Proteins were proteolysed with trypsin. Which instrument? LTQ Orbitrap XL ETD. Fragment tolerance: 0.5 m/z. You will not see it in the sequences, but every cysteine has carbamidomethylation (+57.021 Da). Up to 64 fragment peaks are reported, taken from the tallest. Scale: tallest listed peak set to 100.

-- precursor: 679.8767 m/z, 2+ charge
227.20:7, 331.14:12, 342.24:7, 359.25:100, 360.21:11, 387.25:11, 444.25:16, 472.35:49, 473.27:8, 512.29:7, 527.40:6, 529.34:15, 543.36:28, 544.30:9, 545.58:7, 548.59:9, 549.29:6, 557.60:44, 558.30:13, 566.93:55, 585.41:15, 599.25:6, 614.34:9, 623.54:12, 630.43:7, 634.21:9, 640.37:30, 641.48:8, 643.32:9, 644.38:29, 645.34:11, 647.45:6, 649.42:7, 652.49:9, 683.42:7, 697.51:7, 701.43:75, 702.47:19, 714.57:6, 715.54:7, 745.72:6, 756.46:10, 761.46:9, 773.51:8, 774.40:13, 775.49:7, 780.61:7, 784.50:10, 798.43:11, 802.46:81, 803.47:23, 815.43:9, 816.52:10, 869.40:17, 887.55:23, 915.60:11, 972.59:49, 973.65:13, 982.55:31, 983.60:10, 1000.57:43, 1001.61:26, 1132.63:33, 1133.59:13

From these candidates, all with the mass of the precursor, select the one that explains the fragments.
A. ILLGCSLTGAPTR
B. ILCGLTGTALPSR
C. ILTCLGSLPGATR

Select B (ILCGLTGTALPSR).

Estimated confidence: high, 99%
Matched peaks:
mz,ion
359.25,y3 or a3
802.46,y8
701.43,y7
566.93,y11²⁺
472.35,y4
972.59,y10
1000.57,b10
1132.63,y11
982.55,b10-H2O
640.37,b6-H2O
644.38,y6
543.36,y5
1001.61,b10 13C
803.47,y8 13C
887.55,b9
702.47,y7 13C
869.40,b9-H2O
444.25,b4
529.34,a5
1133.59,y11 13C
973.65,y10 13C
623.54,y12²⁺
798.43,b8-H2O
387.25,b3
915.60,y9
645.34,y6 13C
816.52,b8
784.50,y8-H2O
983.60,b10-H2O 13C
544.30,y5 13C
641.48,b6-H2O 13C
473.27,y4 13C
630.43,a6
683.42,y7-H2O
227.20,b2
715.54,b7
697.51,b7-H2O